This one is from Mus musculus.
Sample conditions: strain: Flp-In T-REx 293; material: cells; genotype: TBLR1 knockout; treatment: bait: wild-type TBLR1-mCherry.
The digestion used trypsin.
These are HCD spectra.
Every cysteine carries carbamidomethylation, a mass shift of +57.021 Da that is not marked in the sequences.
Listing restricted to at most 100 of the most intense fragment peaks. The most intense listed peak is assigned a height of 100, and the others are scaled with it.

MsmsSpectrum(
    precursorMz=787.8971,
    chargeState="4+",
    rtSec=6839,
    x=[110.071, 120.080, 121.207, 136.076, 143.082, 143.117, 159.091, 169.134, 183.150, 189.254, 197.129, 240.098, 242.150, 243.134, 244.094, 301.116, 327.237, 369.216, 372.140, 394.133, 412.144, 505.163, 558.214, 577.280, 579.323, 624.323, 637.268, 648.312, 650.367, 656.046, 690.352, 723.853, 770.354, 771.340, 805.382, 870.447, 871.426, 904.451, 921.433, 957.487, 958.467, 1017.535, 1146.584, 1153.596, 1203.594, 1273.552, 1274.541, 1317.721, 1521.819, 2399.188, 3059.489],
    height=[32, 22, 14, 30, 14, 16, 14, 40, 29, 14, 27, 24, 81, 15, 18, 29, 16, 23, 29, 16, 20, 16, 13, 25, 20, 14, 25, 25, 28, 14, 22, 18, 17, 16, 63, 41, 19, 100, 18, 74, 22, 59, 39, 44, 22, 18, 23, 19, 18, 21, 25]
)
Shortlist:
1) AAVIPPM[Oxidation]VSCTPCNIPIGTPVSGYALYQR, 90%
PTMs: oxidation on M7; Chemical formula: C139H222N36O41S3; Theoretical neutral mass: 3147.5555 Da; Error: +1.2 ppm; Matched intensity: 28%; Cleavages seen: 8 of 28; Source protein: Nuclear receptor corepressor 1 (Ncor1, Q60974); Location: 946-974; Neutral mass: 3147.559 Da
Matched peaks:
- y4, 579.323
- y5, 650.367
- y7, 870.447
- y8, 957.487
- y10, 1153.596
- y14, 1521.819
- b2, 143.082
- b3, 242.150
- y28-H2O, 3059.489
- internal-PIGT, 369.216
- imm Y, 136.076